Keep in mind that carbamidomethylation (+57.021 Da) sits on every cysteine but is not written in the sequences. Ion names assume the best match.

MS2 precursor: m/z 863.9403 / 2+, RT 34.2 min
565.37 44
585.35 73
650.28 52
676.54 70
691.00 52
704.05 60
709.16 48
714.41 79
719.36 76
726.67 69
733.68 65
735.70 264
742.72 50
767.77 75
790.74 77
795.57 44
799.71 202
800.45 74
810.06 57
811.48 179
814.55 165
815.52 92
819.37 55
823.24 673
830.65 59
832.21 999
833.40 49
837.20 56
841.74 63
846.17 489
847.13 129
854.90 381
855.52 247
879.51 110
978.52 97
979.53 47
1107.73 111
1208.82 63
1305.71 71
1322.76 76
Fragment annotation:
| m/z | ion |
|---|---|
| 735.70 | y12^2 |
| 799.71 | y13^2 |
| 854.90 | prec-18^2 |
| 879.51 | y7 |
| 978.52 | y8 |
| 979.53 | y8 M+1 |
| 1107.73 | y9 |
| 1208.82 | y10 |
| 1322.76 | y11 |
Sequence: EKFNTEVTENLM[Oxidation]KK - confident
Modifications: oxidation on M12
Precursor error: +3.1 ppm
Matched intensity: 24%
Cleavages seen: 7 of 13
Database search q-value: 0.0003
Source protein: Large ribosomal subunit protein uL5 (rplE, A6QJ80)
Location: 6-19

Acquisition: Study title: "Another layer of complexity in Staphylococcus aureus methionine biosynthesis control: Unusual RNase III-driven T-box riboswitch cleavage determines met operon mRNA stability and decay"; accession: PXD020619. Sample source (organism): Staphylococcus aureus subsp. aureus str. Newman. Sample conditions: strain: Newman; material: cells; medium: chemically defined medium without methionine; treatment: methionine addition after methionine deprivation; dose: 10 mM methionine; time: 60 min after methionine addition; method: Orbitrap Elite, label-free. Digestion of the proteins employed trypsin. Spectra were acquired by CID fragmentation. Low-resolution MS/MS; allow 0.5 m/z on fragment masses.